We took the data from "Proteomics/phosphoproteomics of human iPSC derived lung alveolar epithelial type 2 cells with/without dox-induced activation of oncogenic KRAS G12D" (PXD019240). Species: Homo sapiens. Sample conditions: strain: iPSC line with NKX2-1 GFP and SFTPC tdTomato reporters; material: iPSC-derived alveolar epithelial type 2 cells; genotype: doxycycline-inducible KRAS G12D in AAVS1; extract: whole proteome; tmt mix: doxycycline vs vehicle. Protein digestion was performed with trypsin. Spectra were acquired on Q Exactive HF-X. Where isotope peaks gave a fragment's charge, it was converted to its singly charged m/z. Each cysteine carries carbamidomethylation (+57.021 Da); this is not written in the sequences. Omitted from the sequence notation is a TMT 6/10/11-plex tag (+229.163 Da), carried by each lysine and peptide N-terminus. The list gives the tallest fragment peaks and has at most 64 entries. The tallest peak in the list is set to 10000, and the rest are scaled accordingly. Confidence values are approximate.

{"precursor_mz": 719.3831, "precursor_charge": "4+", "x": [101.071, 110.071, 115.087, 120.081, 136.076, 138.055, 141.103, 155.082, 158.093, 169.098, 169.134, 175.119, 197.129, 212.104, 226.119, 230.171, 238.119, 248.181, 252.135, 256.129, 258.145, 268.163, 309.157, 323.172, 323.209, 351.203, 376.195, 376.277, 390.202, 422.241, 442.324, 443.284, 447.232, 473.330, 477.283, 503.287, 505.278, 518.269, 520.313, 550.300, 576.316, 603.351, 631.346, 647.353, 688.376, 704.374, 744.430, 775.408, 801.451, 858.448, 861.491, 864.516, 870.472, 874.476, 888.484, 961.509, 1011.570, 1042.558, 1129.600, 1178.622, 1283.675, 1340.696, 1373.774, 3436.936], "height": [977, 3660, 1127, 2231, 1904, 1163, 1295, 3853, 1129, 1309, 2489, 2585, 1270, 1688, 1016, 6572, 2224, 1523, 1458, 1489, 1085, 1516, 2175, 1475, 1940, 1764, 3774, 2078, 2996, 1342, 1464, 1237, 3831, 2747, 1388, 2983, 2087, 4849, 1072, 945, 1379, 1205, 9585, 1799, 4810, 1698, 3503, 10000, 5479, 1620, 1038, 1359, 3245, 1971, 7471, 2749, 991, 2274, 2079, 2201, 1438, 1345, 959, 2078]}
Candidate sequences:
1. CLQLGSPGPGPVAAGPGPASVSGLAAGSGR (0.99)
Mods: only the fixed ones; Chemical formula: C120[13C]4H205N36[15N]O39S; Intensity explained: 75%; Cleavages seen: 18 of 29; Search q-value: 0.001; Source protein: Uncharacterized protein KIAA2013 (KIAA2013, Q8IYS2); Residues: 154-183; Organism: Homo sapiens; Precursor neutral mass: 2873.503 Da; Stretches of unproven order: P7-G8, P9-A14, P16-G17, P18-A19, G23-L24, G27-G29
Matched peaks:
imm(Q): 101.071
int PA-CO: 141.103
int PG: 155.082
y1-NH3: 158.093
int PA: 169.098
int PV-CO: 169.134
y1: 175.119
int PV: 197.129
int GPG: 212.104
int AGP: 226.119
intact tag: 230.171
int PAS-H2O: 238.119
int PGP: 252.135
int PAS: 256.129
int LGS: 258.145
int PGPG: 309.157
int PGPA: 323.172
int PGPV: 351.203
y4: 376.195
b1: 390.202
int PGPVA: 422.241
y5: 447.232
b2: 503.287
int PGPGPV: 505.278
y6: 518.269
a3: 603.351
b3: 631.346
y8: 688.376
b4: 744.430
y9: 775.408
b5: 801.451
b6-H2O: 870.472
y10: 874.476
b6: 888.484
y11: 961.509
b8: 1042.558
y13: 1129.600
b10-H2O: 1178.622
y15: 1283.675
y16: 1340.696